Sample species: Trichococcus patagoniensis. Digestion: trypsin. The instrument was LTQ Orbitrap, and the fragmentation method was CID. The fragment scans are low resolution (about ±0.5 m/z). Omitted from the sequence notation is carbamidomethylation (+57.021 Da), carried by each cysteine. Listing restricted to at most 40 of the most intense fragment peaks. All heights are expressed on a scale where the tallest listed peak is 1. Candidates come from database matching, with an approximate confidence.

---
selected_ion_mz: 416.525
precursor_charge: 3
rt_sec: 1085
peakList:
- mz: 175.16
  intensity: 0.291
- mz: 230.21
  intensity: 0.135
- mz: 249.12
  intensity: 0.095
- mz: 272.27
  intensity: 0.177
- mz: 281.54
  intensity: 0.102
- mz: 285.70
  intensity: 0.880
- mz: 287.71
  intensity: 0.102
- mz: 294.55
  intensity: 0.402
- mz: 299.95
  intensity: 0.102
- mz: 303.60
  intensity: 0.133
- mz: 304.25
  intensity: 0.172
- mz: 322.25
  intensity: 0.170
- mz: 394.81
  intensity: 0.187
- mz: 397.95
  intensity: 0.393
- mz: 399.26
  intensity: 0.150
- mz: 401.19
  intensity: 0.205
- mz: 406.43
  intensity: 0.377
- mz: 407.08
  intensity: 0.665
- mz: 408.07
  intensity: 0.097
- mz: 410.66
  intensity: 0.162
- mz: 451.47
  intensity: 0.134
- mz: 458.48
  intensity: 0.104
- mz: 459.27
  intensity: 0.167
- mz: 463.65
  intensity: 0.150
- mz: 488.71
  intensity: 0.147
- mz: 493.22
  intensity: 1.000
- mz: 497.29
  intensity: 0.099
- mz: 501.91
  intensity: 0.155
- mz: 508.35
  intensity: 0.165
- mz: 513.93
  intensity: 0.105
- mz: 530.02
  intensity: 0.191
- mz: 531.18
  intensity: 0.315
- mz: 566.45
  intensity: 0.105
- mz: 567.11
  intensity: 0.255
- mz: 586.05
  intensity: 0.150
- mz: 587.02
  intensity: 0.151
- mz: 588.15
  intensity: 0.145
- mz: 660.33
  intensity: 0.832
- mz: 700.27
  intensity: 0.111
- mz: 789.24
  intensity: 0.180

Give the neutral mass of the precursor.
1246.553 Da, from (m/z − 1.00728) × 3.

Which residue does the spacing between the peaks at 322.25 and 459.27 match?
The gap equals 137.02 and corresponds to histidine (H), which has a residue mass of 137.06.

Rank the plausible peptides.
RDWSDEHFR - 99%

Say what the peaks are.
285.70: y4-18^2+
660.33: b5
294.55: y4^2+
175.16: y1
272.27: b2
304.25: y2-18
322.25: y2
459.27: y3
410.66: precursor-18^3+
463.65: b7^2+
488.71: y7^2+

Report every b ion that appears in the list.
b2, b5 and b7.

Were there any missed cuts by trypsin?
The number of missed sites is 1: after R1.